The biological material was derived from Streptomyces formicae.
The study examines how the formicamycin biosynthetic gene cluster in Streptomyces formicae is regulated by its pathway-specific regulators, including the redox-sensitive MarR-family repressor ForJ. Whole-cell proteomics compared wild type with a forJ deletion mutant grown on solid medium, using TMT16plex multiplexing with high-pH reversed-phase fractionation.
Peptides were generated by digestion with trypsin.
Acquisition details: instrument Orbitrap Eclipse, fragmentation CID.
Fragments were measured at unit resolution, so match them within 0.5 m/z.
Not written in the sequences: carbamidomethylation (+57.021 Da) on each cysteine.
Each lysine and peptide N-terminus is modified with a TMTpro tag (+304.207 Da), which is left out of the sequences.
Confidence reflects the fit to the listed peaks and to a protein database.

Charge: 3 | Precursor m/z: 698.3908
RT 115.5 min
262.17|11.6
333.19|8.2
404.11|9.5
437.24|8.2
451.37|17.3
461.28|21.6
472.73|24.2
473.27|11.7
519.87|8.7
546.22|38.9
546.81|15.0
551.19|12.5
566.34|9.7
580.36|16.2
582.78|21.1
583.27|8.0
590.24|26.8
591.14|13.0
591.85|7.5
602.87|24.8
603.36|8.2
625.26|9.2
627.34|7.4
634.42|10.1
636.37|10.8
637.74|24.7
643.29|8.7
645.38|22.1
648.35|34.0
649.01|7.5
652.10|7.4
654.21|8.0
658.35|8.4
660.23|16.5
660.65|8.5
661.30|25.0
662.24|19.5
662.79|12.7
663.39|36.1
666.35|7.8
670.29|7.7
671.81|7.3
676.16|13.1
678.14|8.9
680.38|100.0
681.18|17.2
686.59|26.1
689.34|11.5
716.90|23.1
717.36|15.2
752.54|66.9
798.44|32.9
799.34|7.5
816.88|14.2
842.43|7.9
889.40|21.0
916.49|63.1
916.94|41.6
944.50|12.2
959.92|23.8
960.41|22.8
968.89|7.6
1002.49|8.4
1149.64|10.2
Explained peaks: 262.17 [y2+], 333.19 [y3+], 461.28 [y4+], 546.22 [b8++], 590.24 [y5+], 591.14 [y5+ iso1], 602.87 [b9++], 627.34 [b4-H2O+], 643.29 [y6-H2O+], 645.38 [b4+], 660.65 [b10++], 661.30 [y6+], 716.90 [b11++], 752.54 [b12++], 816.88 [b13++], 889.40 [y8+], 916.49 [b15++], 944.50 [b7+], 959.92 [b16++], 1002.49 [y9+], 1149.64 [y10+]
What it could be:
1) GAVLLDAFLDLAEQASR (fairly high)
Modifications: only the fixed ones; Intensity explained: 39%; Protein match: Transcriptional regulator, TetR family (KY5_2280c, A0A291Q6X3); Location: 60-76; Protein's organism: Streptomyces formicae; Order taken from the database: G1-L4, L5-A7